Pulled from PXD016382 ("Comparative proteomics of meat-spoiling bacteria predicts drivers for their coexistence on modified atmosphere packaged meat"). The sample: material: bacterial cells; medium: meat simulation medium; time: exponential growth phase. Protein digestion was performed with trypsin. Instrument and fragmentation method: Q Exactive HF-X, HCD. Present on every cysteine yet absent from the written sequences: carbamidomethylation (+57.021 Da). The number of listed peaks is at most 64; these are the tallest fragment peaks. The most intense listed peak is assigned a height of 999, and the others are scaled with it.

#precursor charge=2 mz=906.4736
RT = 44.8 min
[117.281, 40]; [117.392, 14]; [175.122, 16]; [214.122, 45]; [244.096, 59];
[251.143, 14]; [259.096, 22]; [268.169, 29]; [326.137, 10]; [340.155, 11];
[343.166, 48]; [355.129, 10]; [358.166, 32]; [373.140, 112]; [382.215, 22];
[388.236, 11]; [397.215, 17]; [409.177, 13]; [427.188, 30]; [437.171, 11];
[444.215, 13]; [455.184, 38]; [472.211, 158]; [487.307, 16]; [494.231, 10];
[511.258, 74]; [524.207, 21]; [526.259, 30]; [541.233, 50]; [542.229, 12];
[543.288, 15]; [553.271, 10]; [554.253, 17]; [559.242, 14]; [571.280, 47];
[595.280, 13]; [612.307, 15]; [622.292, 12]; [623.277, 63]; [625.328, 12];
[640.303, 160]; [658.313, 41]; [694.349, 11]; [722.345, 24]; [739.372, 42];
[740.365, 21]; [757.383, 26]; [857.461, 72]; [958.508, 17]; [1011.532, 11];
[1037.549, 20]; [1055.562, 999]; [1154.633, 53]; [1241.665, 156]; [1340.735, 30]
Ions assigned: 175.122 y1 +R, 388.236 y3 +NV, 487.307 y4 +V, 857.461 y8, 958.508 y9 +T, 1055.562 y10 +P, 1154.633 y11 +V, 1241.665 y12 +S, 1340.735 y13 +V, 214.122 b2 +VN, 343.166 b3 +E, 472.211 b4 +E, 571.280 b5 +V, 658.313 b6 +S, 757.383 b7 +V, 1037.549 y10-H2O, 326.137 b3-NH3, 455.184 b4-NH3, 553.271 b5-H2O, 554.253 b5-NH3, 640.303 b6-H2O, 739.372 b7-H2O, 444.215 a4, 543.288 a5, 244.096 internal-NE, 259.096 internal-EE, 340.155 internal-EEV-H2O, 355.129 internal-NEE-H2O, 358.166 internal-EEV, 373.140 internal-NEE
Suggested sequence: VNEEVSVPTPSGEVNVR
Est. probability: 99%
Also possible: none in contention
Modified residues: none; Molecular formula: C76H126N22O29; Error: +14.6 ppm; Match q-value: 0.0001; Taxon: Brochothrix thermosphacta; Precursor neutral mass: 1810.933 Da; Residues whose order the peaks leave open: V1-N2, P10-E13, N15-V16